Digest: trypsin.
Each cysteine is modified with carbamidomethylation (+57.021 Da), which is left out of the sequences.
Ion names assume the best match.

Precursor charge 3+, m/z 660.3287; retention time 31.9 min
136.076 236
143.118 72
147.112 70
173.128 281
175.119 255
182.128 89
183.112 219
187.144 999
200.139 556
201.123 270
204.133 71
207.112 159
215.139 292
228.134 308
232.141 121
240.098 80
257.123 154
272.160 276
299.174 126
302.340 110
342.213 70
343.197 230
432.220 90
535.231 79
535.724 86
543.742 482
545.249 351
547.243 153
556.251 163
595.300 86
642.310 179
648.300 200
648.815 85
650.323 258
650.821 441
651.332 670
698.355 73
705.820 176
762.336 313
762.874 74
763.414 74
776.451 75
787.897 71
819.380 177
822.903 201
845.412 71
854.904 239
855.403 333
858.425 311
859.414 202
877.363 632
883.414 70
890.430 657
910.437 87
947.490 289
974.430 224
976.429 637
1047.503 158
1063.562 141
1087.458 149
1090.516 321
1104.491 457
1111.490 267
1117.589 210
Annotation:
- 175.119: y(1)
- 859.414: y(7)
- 974.430: y(8)
- 1111.490: y(9)
- 556.251: y(9)++
- 648.300: y(11)++
- 705.820: y(12)++
- 819.380: y(14)++
- 854.904: y(15)++
- 890.430: y(16)++
- 200.139: b(2)
- 342.213: b(4)
- 910.437: y(8)-CH4SO
- 547.243: y(9)-H2O++
- 822.903: y(15)-CH4SO++
- 182.128: b(2)-H2O
- 183.112: b(2)-NH3
- 858.425: b(16)-H2O++
- 257.123: int(AAN)
- 855.403: y(15)++ iso1
Best candidate: AKAANLDAIHDTVHEM[+15.9949]AR, 99%
Calculated mass: 1977.9691 Da; Intensity explained: 31%; Bond coverage: 9 of 17; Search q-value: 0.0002; Order not shown by the fragments: A1-K2, N5-L6, A8-I9, T12-A17
Likely also present: TIQVDNTDAEGR [z=2] - b(2) 215.139, y(2) 232.141, b(3) 343.197, y(4) 432.220, y(7) 762.336, y(8) 877.363, y(9) 976.429, y(10) 1104.491